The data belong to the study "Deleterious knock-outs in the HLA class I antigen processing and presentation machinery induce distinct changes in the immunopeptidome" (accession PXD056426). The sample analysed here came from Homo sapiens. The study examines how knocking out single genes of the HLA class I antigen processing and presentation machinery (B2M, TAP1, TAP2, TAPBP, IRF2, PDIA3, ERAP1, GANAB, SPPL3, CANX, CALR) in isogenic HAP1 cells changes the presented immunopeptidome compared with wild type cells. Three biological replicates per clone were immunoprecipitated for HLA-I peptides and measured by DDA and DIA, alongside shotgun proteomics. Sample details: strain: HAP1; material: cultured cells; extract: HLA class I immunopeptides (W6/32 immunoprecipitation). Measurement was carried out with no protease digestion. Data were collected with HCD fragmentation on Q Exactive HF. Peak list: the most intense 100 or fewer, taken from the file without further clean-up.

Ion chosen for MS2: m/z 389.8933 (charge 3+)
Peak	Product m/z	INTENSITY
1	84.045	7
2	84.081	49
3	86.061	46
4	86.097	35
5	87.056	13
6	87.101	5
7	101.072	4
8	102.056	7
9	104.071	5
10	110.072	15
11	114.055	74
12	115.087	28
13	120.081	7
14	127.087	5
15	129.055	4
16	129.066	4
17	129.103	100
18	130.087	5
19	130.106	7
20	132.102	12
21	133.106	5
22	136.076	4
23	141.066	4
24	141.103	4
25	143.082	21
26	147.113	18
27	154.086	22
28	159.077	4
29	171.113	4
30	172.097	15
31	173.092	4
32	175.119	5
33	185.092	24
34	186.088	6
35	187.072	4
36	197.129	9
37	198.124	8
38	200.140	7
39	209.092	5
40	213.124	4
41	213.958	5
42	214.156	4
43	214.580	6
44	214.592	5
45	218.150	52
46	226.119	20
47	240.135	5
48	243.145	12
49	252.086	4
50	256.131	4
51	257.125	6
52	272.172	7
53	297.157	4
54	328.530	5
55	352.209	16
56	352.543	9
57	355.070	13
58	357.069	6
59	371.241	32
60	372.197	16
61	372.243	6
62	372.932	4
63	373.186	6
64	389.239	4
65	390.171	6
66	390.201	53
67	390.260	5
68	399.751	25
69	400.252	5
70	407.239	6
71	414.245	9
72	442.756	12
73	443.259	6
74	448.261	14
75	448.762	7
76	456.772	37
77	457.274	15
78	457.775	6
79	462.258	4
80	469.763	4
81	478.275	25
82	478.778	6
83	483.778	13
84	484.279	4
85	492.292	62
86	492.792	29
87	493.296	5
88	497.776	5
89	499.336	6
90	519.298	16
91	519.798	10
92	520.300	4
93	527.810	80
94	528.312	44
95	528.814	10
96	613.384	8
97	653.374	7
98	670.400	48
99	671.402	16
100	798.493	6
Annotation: 371.24 y3 +PRV, 499.34 y4 +K, 613.38 y5 +N, 670.40 y6 +G, 798.49 y7 +K, 399.75 y7++, 456.77 y8++ +N, 492.29 y9++ +A, 328.53 y9+++, 527.81 y10++ +A, 352.21 y10+++, 114.06 b1 +[Acetyl]-A, 185.09 b2 +A, 256.13 b3 +A, 653.37 y6-NH3, 448.26 y8-NH3++, 483.78 y9-NH3++, 519.30 y10-NH3++, 86.06 a1, 257.13 internal-AAN, 84.08 imm. K-NH3, 87.06 imm. N, 352.54 y10+++ 13C, 372.24 y3 13C, 400.25 y7++ 13C, 448.76 y8-NH3++ 13C, 457.27 y8++ 13C, 457.78 y8++ 13C2, 484.28 y9-NH3++ 13C, 492.79 y9++ 13C, 493.30 y9++ 13C2, 519.80 y10-NH3++ 13C, 520.30 y10-NH3++ 13C2, 528.31 y10++ 13C, 528.81 y10++ 13C2, 671.40 y6 13C
Top candidate: [Acetyl]-AAANKGNKPRV
Confidence: secure
Next best: nothing close
PTMs: acetylation on the N-terminus
Elemental formula: C49H86N18O15
Calculated monoisotopic mass: 1166.6520 Da
Precursor error: +5.2 ppm
Matched intensity: 52%
Bond coverage: 8 of 10
Taxon: Homo sapiens